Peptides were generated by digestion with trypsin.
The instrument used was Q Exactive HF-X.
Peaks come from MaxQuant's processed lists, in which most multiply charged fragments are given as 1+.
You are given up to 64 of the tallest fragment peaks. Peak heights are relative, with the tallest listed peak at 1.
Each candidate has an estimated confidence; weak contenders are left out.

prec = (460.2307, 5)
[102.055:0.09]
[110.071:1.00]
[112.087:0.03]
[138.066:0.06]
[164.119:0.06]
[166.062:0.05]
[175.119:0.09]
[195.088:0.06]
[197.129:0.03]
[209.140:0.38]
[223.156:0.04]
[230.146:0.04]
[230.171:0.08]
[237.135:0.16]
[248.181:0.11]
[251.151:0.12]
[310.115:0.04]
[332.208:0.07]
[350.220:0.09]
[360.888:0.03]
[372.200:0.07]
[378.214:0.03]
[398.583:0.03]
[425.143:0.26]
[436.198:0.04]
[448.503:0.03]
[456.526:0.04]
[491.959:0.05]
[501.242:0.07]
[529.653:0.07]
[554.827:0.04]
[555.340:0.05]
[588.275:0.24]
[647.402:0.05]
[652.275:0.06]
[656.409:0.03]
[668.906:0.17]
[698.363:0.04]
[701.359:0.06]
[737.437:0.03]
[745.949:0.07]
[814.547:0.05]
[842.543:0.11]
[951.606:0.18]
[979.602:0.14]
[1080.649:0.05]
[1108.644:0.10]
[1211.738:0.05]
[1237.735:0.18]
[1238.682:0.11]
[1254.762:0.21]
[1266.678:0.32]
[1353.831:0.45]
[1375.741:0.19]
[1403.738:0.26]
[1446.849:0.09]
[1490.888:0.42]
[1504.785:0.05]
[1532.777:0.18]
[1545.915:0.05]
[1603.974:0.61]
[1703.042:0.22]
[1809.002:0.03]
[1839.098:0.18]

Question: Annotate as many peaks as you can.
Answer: [(175.119, "y1 +R"), (436.198, "y3 +M[+15.9949]N"), (652.275, "y5 +SE"), (195.088, "b2 +HG"), (310.115, "b3 +D"), (425.143, "b4 +D"), (1266.678, "b9"), (1403.738, "b10 +H"), (1532.777, "b11 +E"), (372.200, "y3-CH4SO"), (501.242, "y4-CH4SO"), (588.275, "y5-CH4SO"), (701.359, "y6-CH4SO"), (1809.002, "y13-CH4SO"), (1238.682, "a9"), (1375.741, "a10"), (1504.785, "a11"), (102.055, "imm(E)"), (110.071, "imm(H)"), (112.087, "imm(R-NH3)"), (230.171, "intact tag")]

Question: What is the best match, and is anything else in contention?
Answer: HGDDLRNTK[+229.1629]HEISEM[+15.9949]NR
How sure: 0.99
Alternative assignments: none found

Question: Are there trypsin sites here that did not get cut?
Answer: The sequence shows 2: after R6 and K9.

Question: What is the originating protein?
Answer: Keratin, type II cytoskeletal 5 (KRT5, P13647), residues 375 to 391.